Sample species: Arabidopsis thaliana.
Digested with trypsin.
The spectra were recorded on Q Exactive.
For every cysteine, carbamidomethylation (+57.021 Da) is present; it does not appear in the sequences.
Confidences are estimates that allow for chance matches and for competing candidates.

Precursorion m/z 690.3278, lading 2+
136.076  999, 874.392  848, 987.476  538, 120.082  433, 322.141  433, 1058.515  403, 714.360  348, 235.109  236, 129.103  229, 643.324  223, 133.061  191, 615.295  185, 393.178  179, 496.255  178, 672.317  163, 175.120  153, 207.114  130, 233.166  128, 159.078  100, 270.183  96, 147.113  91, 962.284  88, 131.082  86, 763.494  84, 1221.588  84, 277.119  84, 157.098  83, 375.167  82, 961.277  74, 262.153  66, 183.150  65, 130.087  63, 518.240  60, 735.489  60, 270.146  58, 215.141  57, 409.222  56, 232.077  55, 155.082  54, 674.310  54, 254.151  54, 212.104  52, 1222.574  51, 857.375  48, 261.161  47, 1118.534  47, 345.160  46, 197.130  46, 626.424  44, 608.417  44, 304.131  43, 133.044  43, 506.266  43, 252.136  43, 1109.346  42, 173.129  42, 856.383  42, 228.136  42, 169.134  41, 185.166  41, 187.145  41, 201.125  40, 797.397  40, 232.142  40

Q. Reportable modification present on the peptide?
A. Modifications to report: none.

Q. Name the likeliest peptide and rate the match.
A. SAYALCAFSFSR
Confidence: near certain

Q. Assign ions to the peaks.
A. Imm-F = 120.082, a2 = 131.082, Imm-C(cam) = 133.044, Imm-Y = 136.076, b2 = 159.078, y1 = 175.120, int AY-28 = 207.114, int CA = 232.077, int AY = 235.109, y2 = 262.153, b3-18 = 304.131, b3 = 322.141, int ALC = 345.160, b4-18 = 375.167, b4 = 393.178, y3 = 409.222, y4 = 496.255, b5 = 506.266, y5 = 643.324, y6 = 714.360, y7-18 = 856.383, y7-17 = 857.375, y7 = 874.392, y8 = 987.476, y9 = 1058.515, y10 = 1221.588

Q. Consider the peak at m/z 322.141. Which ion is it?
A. At m/z 322.141: b3, corresponding to the first 3 residues (SAY), charge 1+.